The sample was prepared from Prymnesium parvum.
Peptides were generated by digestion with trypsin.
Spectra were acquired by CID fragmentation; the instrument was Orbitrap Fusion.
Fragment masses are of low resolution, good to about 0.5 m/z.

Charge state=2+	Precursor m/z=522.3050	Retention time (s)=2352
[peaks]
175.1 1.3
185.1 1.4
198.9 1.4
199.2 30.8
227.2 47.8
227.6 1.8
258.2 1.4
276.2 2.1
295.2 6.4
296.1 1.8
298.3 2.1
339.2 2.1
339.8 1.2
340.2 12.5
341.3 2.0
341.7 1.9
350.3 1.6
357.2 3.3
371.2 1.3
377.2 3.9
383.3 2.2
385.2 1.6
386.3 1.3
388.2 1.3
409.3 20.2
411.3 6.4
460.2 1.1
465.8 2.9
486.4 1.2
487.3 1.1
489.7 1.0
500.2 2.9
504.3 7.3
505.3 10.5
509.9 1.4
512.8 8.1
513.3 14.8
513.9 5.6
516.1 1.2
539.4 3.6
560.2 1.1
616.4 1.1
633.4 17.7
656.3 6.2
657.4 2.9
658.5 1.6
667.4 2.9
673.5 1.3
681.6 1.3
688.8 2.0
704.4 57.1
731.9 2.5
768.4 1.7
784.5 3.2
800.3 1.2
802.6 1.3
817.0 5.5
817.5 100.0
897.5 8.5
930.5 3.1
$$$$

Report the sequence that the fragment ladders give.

Converting the precursor at m/z 522.3050 (2+) to neutral mass gives 1042.595 Da.

In the y series, reading runs from the C-terminus and begins at water plus a proton (19.018):
y2 276.2: +257.2 = tentatively A + W, or C(+57.02) + P, or E + K/Q, or R + T, order unknown
y3 377.2: +101.0 = T
y4 505.3: +128.1 = K/Q
y5 633.4: +128.1 = K/Q
y6 704.4: +71.0 = A
y7 817.5: +113.1 = L/I
y8 930.5: +113.0 = L/I
What is left from the last y ion to MH+: 113.1 = L/I

b-ion ladder, read starting at the N-terminus, from a single proton (1.007):
b2 227.2: +226.2 = tentatively E + P, or L/I + L/I, order unknown
b3 340.2: +113.0 = L/I
b4 411.3: +71.1 = A
b5 539.4: +128.1 = K/Q
b6 667.4: +128.0 = K/Q
b8 897.5: +230.1 = tentatively D + D, or E + T, or M + V, order unknown
Subtracting water and the last b ion from MH+: 128.1 = K/Q

Between the cleavages of b 897.5 and y 276.2, by the precursor mass: 129.1 = E

The matching sequence is LLIAQQTEK, which has a calculated mass of 1042.602 Da. Telling L from I or K from Q takes more than these masses.

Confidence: 99%
Labelled peaks:
ion	m/z
y7	817.5
y6	704.4
b2	227.2
a2	199.2
y7++	409.3
y5	633.4
prec-H2O++	513.3
b3	340.2
y4	505.3
b8	897.5
b4	411.3
y3	377.2
b5	539.4
y8	930.5
y8++	465.8
b6	667.4
a4	383.3
y2	276.2